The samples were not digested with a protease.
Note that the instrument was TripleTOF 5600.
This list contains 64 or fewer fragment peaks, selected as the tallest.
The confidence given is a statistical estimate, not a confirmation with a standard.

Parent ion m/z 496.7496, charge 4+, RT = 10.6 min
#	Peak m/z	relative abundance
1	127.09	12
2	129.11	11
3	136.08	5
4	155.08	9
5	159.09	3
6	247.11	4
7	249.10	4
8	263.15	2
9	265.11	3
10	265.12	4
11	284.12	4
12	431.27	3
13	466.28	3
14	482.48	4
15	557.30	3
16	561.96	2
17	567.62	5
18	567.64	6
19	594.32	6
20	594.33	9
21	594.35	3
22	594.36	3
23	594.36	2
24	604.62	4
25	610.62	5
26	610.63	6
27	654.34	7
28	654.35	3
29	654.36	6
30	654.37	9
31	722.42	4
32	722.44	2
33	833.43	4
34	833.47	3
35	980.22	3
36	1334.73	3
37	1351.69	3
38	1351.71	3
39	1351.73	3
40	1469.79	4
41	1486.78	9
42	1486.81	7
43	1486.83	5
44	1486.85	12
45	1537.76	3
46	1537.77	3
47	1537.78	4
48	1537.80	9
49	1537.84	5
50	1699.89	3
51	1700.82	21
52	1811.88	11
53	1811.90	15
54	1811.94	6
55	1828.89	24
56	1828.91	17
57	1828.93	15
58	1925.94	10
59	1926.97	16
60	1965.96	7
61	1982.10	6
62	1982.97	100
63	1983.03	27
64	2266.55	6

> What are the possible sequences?
GPEYWDRETQKYKRQ (confidence 99%)

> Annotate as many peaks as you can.
127.09: a2, 136.08: immonium Y, 155.08: b2, 159.09: immonium W, 284.12: b3, 431.27: y3, 482.48: y14^4, 567.62: y12^3, 594.33: y4, 610.63: y13^3, 722.42: y5, 833.47: y6-NH3, 1351.71: y10, 1537.78: y11, 1700.82: y12, 1811.88: y13-H2O, 1926.97: y14